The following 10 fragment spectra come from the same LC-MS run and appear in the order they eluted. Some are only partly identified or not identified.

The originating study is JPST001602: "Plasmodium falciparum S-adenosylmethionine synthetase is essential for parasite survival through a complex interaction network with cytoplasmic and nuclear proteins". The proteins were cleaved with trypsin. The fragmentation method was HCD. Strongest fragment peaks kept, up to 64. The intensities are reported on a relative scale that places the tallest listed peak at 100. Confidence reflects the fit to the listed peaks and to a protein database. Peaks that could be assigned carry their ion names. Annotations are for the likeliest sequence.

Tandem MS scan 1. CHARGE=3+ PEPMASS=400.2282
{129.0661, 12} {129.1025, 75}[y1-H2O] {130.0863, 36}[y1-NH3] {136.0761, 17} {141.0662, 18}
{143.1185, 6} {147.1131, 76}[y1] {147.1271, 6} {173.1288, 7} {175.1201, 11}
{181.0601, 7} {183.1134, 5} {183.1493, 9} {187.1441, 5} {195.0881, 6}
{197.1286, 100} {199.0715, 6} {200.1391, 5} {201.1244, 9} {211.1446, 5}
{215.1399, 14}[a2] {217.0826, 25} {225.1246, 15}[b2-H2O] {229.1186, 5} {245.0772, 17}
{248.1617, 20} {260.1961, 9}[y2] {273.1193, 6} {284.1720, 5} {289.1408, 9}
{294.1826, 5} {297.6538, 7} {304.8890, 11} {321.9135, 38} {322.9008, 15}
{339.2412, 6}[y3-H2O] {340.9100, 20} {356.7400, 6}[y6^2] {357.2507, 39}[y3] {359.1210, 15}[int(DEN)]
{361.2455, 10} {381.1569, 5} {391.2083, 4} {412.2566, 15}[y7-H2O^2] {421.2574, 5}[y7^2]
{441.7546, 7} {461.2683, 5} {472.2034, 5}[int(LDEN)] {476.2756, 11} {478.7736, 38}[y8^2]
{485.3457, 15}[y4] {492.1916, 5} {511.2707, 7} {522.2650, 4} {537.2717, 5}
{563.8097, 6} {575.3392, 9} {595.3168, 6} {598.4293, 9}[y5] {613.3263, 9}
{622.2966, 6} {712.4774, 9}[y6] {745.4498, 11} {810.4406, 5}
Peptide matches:
  ELDENLKPIK (99%)
Modified residues: none
Observed mass: 1197.663 Da

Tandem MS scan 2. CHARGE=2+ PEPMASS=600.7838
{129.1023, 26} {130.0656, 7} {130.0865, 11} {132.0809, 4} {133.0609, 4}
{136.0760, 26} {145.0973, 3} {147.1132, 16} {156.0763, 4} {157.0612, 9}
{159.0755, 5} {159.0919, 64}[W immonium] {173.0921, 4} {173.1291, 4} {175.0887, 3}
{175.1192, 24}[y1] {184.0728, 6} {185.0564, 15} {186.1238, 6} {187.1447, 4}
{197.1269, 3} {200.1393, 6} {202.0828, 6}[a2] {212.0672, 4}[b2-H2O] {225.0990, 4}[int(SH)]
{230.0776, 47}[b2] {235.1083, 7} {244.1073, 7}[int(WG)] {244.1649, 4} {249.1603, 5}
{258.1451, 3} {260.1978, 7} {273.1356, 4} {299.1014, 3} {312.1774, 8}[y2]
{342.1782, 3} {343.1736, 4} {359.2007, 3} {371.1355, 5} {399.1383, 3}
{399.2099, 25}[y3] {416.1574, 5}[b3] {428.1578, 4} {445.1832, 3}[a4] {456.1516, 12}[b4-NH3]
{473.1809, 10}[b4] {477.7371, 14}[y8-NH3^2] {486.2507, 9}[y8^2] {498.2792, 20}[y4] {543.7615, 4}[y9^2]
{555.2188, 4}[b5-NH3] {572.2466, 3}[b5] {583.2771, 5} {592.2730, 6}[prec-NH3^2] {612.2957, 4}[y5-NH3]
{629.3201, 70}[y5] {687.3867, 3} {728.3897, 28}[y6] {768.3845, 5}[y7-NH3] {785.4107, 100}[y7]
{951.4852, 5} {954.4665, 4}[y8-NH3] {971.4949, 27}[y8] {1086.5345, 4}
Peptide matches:
  NN[+0.9840]WGVMVSHR (98%)
Modified residues: deamidation on N2
Observed mass: 1199.553 Da

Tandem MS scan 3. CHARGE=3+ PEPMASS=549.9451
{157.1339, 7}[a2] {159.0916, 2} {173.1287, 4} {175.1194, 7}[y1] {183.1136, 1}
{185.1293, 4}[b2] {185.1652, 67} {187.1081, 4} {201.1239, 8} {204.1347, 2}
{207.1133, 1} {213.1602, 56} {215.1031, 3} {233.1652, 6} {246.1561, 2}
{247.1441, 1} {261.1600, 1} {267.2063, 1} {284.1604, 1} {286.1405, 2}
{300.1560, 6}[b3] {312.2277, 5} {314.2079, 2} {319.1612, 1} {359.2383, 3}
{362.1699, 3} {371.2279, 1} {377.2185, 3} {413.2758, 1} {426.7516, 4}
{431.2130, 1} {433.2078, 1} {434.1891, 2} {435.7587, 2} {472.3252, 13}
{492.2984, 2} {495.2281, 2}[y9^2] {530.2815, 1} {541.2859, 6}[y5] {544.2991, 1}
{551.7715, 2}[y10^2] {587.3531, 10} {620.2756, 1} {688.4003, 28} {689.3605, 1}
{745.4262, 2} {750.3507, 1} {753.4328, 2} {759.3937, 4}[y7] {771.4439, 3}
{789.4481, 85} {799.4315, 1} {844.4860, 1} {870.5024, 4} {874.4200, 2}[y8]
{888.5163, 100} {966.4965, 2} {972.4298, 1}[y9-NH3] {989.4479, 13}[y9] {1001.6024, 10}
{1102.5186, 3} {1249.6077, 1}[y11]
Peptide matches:
  LADVFIN[+0.9840]DAFGTAHR (90%)
Modified residues: deamidation on N7
Observed mass: 1646.813 Da

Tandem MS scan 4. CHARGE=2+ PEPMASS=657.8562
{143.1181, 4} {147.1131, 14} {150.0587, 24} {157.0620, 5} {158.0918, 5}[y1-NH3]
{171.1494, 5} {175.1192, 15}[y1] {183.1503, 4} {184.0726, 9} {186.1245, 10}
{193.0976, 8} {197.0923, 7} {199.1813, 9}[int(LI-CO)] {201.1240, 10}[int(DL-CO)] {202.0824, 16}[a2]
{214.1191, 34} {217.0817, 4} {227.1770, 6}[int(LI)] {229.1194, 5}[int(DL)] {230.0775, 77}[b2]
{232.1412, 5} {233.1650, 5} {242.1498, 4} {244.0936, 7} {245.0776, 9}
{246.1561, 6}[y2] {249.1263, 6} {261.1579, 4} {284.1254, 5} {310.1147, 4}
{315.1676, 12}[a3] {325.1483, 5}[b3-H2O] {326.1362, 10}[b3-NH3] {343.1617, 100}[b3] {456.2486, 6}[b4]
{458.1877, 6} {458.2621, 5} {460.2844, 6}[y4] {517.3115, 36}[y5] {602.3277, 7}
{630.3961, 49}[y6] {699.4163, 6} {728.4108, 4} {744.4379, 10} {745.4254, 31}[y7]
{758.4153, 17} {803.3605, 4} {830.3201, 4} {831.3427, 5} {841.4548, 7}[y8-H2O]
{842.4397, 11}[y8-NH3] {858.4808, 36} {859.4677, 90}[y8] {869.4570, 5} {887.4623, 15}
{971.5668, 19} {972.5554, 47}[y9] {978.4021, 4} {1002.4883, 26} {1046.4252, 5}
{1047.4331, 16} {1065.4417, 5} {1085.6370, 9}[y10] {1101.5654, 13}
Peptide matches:
  NDLINN[+0.9840]LGTIAR (90%)
  NDLIN[+0.9840]NLGTIAR (10%)
These differ only in where the modification sits.
Modified residues: deamidation on N6
Observed mass: 1313.698 Da

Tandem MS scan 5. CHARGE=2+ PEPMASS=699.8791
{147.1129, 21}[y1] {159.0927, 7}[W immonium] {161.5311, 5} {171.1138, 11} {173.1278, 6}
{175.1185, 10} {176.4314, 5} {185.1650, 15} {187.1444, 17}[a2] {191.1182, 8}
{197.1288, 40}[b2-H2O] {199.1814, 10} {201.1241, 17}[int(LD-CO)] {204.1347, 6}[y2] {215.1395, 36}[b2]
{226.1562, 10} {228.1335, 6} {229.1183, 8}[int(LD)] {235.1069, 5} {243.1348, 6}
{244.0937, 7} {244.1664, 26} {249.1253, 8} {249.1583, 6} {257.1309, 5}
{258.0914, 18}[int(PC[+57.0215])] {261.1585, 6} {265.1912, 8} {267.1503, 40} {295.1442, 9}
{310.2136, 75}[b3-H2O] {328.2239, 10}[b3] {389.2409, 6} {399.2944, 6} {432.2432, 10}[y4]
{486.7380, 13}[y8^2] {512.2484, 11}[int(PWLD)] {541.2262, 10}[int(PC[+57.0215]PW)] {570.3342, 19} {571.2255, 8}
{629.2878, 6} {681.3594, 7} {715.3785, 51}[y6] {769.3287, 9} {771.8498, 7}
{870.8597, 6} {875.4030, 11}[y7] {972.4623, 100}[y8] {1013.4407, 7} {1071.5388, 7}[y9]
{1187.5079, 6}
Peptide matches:
  ITLVPC[+57.0215]PWLDGK (99%)
Modified residues: carbamidomethylation on C6
Observed mass: 1397.744 Da

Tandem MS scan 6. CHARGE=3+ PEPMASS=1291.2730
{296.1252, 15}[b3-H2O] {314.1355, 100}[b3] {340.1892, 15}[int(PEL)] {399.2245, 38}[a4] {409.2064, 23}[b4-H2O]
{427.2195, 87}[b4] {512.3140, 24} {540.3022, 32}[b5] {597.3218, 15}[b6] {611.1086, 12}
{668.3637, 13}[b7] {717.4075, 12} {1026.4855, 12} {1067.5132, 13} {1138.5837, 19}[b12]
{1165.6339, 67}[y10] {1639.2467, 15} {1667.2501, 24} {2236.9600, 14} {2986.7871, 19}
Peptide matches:
  SPELIGAGDQGIMFGYATDETENYM[+15.9949]PLTHHYATLL (40%)
  SPELIGAGDQGIM[+15.9949]FGYATDETENYMPLTHHYATLL (20%)
  something unlisted (40%)
These differ only in where the modification sits.
Observed mass: 3870.797 Da

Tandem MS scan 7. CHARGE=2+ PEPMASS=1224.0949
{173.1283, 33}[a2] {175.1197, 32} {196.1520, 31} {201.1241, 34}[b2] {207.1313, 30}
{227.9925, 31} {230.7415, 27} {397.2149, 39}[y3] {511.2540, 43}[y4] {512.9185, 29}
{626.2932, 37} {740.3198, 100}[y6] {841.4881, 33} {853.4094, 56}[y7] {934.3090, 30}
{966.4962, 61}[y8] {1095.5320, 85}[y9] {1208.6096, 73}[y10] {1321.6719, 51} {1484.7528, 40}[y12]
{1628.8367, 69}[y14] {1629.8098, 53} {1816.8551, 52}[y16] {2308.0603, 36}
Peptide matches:
  SIAGGTGSGMGSYLLELLNDNYSK (90%)
Modified residues: none
Observed mass: 2446.175 Da

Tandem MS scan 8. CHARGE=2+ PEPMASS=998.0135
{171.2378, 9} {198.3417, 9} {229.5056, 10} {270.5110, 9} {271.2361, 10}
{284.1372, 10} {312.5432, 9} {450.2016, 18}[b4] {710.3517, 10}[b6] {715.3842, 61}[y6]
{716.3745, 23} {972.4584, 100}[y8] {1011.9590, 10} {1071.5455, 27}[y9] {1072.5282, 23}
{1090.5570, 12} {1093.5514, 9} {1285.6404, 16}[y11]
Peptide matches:
  SSQFFITLVPC[+57.0215]PWLDGK (85%)
  something unlisted (15%)
Modified residues: carbamidomethylation on C11
Observed mass: 1994.012 Da

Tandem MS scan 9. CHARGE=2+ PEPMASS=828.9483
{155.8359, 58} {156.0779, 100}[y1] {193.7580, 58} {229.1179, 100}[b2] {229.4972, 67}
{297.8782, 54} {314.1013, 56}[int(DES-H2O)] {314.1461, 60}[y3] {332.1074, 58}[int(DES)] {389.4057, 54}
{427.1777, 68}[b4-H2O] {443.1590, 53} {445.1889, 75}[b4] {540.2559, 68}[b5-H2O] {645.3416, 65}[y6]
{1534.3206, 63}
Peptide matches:
  IDESLIIDIAFLGTH (85%)
  something unlisted (15%)
Modified residues: none
Observed mass: 1655.882 Da

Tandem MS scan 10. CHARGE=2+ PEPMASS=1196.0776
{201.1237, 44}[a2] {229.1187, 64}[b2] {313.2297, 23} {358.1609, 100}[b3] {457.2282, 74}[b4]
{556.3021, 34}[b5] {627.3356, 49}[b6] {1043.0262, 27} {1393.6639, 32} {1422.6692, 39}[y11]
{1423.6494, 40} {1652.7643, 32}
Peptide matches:
  DIEVVAINDPFMDLNHLC[+57.0215]YL (90%)
Modified residues: carbamidomethylation on C18
Observed mass: 2390.141 Da